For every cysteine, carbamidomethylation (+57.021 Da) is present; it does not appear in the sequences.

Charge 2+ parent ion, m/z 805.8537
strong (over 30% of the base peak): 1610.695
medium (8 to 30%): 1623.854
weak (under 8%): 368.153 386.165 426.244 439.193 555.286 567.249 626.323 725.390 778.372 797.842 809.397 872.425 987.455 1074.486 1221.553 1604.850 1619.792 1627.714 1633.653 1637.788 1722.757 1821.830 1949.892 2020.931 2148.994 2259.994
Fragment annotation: 778.37 y6 | 1610.70 precursor
Suggested sequence: KAEEMEDEPFTER
Confidence: low, 60%
Could also be: none of these (low, 40%)
Measured neutral mass: 1609.693 Da

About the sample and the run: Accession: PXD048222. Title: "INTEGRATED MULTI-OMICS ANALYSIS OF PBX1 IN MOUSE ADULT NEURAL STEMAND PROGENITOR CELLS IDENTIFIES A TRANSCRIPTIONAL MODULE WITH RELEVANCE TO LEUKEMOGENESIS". This sample is of Mus musculus origin. Protease for the digest: trypsin. The instrument used was timsTOF Pro 2. These are deconvoluted peaks, so an ion of higher charge, the precursor included, can appear at its 1+ m/z.